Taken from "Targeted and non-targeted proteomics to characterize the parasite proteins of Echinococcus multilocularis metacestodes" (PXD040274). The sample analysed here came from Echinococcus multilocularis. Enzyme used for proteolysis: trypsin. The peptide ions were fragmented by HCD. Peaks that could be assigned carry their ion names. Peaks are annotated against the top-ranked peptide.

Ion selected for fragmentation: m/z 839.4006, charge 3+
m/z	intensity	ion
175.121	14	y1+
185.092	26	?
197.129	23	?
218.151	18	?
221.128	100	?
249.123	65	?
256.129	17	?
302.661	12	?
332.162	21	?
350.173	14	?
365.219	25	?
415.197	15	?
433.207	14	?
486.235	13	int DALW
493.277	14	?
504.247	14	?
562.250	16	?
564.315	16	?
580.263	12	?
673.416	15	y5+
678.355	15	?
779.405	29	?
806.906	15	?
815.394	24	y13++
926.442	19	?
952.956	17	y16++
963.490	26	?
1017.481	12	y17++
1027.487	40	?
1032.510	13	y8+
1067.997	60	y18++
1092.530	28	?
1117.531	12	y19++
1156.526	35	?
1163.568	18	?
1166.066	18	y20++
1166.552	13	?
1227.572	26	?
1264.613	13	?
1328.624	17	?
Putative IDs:
1) NAPVTETSSPEENKEDDALWKR: 90%
Formula: C106H166N30O41
Calculated monoisotopic mass: 2515.1827 Da
Error: -1.1 ppm
Matched intensity: 22%
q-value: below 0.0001
Protein: Brefeldin A inhibited guanine (EmuJ_000708200, A0A068Y4W7)
Protein positions: 1456-1477
Measured neutral mass: 2515.180 Da
Stretches of unproven order: N1-A2, T7-S9, P10-K14, E15-D17, A18-K21